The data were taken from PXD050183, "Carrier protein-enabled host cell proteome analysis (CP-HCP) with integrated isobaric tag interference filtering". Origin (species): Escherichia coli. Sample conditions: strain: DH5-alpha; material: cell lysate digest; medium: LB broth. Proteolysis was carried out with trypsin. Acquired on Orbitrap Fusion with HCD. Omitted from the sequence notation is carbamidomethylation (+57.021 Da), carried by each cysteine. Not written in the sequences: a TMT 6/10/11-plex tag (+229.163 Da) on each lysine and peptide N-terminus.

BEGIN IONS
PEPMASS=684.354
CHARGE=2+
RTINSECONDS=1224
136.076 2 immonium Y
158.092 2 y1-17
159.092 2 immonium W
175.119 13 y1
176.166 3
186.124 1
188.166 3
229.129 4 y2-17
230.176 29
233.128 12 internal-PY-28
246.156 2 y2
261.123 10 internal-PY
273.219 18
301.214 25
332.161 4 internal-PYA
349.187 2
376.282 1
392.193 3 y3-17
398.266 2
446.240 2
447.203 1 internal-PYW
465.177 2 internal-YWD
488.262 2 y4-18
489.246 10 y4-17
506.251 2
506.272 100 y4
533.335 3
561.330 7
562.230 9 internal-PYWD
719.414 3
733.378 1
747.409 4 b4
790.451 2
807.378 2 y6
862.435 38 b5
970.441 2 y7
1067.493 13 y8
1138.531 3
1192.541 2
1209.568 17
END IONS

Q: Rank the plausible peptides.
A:
  APYWDPYAR: almost certain

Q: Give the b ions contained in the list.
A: b4 and b5.

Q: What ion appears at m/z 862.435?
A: The ion b5 gives the peak at m/z 862.435; it corresponds to the first 5 residues (APYWD), charge 1+.

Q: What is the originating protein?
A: Glycerol kinase (glpK, P0A6F4), residues 354 to 362.

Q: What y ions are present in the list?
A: y1, y2, y4, y6, y7 and y8.